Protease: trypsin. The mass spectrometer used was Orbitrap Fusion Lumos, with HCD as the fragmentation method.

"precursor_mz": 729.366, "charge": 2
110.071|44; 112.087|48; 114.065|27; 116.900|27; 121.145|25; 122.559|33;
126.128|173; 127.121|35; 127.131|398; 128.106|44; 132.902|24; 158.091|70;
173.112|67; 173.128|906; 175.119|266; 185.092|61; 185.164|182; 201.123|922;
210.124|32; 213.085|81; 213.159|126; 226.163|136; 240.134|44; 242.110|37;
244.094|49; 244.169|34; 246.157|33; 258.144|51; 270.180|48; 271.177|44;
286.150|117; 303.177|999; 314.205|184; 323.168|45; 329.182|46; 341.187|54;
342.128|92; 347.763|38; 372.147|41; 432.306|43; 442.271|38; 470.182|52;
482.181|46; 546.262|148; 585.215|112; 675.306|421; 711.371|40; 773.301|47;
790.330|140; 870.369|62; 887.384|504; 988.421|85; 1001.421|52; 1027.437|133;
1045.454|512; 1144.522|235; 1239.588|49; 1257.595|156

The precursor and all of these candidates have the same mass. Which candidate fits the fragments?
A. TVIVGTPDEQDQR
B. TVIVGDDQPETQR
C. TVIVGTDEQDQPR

A, peptide TVIVGTPDEQDQR.

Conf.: confident
Annotated peaks: 303.18 [y2]; 201.12 [b2]; 173.13 [a2]; 1045.45 [y9]; 887.38 [y7]; 675.31 [y5]; 175.12 [y1]; 1144.52 [y10]; 314.21 [b3]; 185.16 [int VI-CO]; 1257.60 [y11]; 546.26 [y4]; 790.33 [y6]; 1027.44 [y9-H2O]; 213.16 [int VI]; 286.15 [y2-NH3]; 585.22 [int PDEQD]; 342.13 [int PDE]; 988.42 [y8]; 213.09 [int PD]; 158.09 [y1-NH3]; 185.09 [int PD-CO]; 258.14 [int VGT]; 244.09 [int QD]; 1239.59 [y11-H2O]; 270.18 [int IVG]; 112.09 [imm R-NH3]; 773.30 [y6-NH3]; 240.13 [int VGT-H2O]